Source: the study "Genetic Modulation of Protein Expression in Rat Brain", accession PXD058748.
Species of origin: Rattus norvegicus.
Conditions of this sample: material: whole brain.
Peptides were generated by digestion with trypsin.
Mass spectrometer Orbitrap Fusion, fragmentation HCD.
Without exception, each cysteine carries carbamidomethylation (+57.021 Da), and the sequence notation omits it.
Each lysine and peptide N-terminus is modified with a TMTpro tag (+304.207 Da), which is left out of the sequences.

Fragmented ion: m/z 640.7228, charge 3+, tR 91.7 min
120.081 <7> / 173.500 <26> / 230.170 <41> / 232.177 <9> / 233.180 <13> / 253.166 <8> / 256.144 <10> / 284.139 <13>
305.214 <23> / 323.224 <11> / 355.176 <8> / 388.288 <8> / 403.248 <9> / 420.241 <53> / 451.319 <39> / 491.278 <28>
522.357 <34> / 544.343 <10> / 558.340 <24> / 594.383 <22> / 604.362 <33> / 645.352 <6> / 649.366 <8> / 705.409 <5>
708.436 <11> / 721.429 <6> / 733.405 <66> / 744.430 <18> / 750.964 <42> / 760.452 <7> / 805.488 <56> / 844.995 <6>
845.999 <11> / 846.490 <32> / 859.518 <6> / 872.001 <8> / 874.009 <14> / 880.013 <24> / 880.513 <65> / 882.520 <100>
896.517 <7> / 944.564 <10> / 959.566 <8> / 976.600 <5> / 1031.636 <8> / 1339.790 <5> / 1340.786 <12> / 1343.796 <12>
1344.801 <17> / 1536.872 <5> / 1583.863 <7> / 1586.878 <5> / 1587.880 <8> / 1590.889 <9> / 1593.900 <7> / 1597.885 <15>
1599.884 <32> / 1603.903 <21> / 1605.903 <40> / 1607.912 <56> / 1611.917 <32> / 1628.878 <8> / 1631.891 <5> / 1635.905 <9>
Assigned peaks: 451.319 (y1) | 522.357 (y2) | 708.436 (y3) | 805.488 (y4) | 403.248 (y4++) | 594.383 (y7++) | 750.964 (y10++) | 420.241 (b1) | 491.278 (b2) | 604.362 (b3) | 733.405 (b4) | 846.490 (b5) | 959.566 (b6) | 558.340 (b7++) | 253.166 (y2-NH3++) | 944.564 (y5-NH3) | 705.409 (a4) | 355.176 (int. PWA) | 305.214 (tag ion)
Putative peptide: DALELLRPWAK
How sure: 0.99
Mods: only the fixed ones | Molecular formula: C77[13C]14H148N18[15N]4O22 | Precursor mass error: -1.2 ppm | Explained intensity: 40% | Bonds covered: 10 of 10